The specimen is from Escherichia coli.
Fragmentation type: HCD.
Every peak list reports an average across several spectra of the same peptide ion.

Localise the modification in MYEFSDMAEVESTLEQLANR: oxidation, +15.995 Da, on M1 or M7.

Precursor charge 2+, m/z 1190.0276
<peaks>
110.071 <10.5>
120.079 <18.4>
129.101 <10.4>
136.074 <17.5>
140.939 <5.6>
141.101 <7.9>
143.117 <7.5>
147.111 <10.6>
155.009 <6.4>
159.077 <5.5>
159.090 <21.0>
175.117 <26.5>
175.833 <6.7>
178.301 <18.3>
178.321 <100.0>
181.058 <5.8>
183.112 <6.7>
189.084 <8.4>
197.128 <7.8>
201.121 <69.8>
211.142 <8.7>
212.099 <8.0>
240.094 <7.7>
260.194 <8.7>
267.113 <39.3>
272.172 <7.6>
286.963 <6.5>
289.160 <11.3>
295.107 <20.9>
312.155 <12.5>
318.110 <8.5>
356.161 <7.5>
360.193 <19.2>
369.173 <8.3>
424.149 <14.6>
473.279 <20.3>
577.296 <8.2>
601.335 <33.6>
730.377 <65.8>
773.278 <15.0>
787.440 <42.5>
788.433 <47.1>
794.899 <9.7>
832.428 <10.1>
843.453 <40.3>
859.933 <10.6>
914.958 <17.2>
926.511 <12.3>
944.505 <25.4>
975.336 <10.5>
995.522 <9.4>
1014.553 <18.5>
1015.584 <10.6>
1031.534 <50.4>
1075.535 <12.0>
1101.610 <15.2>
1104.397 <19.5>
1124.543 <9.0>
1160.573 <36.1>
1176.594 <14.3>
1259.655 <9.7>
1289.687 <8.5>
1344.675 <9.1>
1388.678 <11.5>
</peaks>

site: M7 | peptide: MYEFSDM[+15.9949]AEVESTLEQLANR. Localization to M7 is in line with b2 at 295.107, b3 at 424.149 and b6 at 773.278; localization to M1 is not.

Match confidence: almost certain, 99%
Peak assignments: y1 = 175.12, y2 = 289.16, y3 = 360.19, y4 = 473.28, y5 = 601.34, y6 = 730.38, y7 = 843.45, y8 = 944.51, y9 = 1031.53, y10 = 1160.57, y11 = 1259.66, y12 = 1388.68, b2 = 295.11, b3 = 424.15, b6 = 773.28, y8-H2O = 926.51, a2 = 267.11, ST internal = 189.08, F immonium = 120.08, Y immonium = 136.07